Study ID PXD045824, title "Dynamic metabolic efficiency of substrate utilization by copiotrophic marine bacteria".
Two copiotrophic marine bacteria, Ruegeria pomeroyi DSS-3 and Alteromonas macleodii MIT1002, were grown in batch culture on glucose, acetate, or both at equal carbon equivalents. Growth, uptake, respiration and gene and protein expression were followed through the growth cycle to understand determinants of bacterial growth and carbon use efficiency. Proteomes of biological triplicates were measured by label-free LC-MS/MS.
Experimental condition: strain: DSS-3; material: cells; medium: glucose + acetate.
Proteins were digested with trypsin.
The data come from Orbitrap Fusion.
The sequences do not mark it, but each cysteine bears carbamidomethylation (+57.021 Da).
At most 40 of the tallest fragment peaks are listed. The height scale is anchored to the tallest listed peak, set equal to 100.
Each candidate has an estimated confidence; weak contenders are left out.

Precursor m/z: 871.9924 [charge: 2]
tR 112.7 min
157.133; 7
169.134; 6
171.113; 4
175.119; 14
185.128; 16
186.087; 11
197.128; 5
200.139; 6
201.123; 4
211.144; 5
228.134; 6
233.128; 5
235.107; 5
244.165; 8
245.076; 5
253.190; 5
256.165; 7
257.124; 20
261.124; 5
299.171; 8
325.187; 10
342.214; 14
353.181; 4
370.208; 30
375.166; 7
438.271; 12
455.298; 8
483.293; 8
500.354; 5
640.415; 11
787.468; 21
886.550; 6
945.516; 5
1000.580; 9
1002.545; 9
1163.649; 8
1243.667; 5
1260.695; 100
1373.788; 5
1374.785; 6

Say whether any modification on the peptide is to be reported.
Negative.

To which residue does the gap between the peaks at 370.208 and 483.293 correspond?
The observed gap, 113.085, agrees with the residue mass of leucine or isoleucine (L/I), 113.084.

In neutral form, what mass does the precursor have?
1741.970 Da = 2 × (m/z − 1.00728).

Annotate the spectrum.
y1 +R 175.119; y4 +LLV 500.354; y7 +GTE 787.468; y9 +NV 1000.580; y10 +Y 1163.649; y11 +P 1260.695; y12 +L 1373.788; b2 +IA 185.128; b3 +A 256.165; b4 +N 370.208; b5 +L 483.293; y11-NH3 1243.667; b4-NH3 353.181; a2 157.133; a4 342.214; a5 455.298; AN internal 186.087; NL-CO internal 200.139; LP internal 211.144; NL internal 228.134; PY-CO internal 233.128; AAN internal 257.124; PY internal 261.124; ANL internal 299.171; NLP internal 325.187; PYN internal 375.166; y12 13C 1374.785

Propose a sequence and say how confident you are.
IAANLPYNVGTELLVR, probability 0.99

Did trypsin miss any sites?
No missed cleavages.

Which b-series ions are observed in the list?
b2, b3, b4 and b5.